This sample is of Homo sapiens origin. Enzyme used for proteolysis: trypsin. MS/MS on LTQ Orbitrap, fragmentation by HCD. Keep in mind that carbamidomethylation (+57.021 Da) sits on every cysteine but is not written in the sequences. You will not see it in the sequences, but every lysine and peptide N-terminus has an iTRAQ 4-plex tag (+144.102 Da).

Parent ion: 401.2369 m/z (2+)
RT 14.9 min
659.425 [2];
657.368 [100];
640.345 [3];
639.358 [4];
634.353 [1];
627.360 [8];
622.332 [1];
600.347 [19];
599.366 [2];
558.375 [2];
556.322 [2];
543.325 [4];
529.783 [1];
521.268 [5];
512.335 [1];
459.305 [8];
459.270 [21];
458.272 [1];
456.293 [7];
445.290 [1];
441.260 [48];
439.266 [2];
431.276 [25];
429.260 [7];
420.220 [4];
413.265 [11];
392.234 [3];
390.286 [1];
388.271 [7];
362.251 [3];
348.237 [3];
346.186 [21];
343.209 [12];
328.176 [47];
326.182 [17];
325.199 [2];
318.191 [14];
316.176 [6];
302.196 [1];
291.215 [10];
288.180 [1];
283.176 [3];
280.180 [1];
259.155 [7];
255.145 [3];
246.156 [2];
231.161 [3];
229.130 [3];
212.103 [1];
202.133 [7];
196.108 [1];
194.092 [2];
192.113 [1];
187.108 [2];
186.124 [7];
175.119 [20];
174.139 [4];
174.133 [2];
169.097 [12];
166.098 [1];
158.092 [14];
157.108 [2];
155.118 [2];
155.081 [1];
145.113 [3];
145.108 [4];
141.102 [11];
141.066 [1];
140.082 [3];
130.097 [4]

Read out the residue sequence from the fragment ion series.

The precursor's neutral mass is 800.459 Da, given m/z 401.2369 and charge 2+.

y ladder as read from the C-terminus, with water plus a proton (19.018) as the base:
y1 175.119: +156.101 = R
y2 246.156: +71.037 = A
y3 343.209: +97.053 = P
y4 456.293: +113.084 = L/I
y5 543.325: +87.032 = S
y6 600.347: +57.022 = G
From: last y ion; to: whole peptide (MH+); difference: 201.12 = G with the terminal +144.10

Reading from the N-terminal end, the b series starts at a proton (1.007):
b1 202.133: +201.126 = G with the terminal +144.10
b2 259.155: +57.022 = G
b3 346.186: +87.031 = S
b4 459.270: +113.084 = L/I
b5 556.322: +97.052 = P
b6 627.360: +71.038 = A
Delta mass, final b ion to full peptide (MH+ minus water): 156.10 = R

The matched sequence, GGSLPAR, has a theoretical mass of 800.463 Da. Note that the steps do not separate L from I.

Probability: 0.99
Peak assignments:
y1 175.119
y2 246.156
y3 343.209
y4 456.293
y5 543.325
y6 600.347
b1 202.133
b2 259.155
b3 346.186
b4 459.270
b5 556.322
b6 627.360
y1-H2O 157.108
y1-NH3 158.092
y2-NH3 229.130
y3-H2O 325.199
y3-NH3 326.182
y4-NH3 439.266
b3-H2O 328.176
b4-H2O 441.260
a1 174.133
a2 231.161
a3 318.191
a4 431.276
a6 599.366
p-H2O++ 392.234
internal-PA-CO 141.102
internal-PA 169.097
intact tag 145.108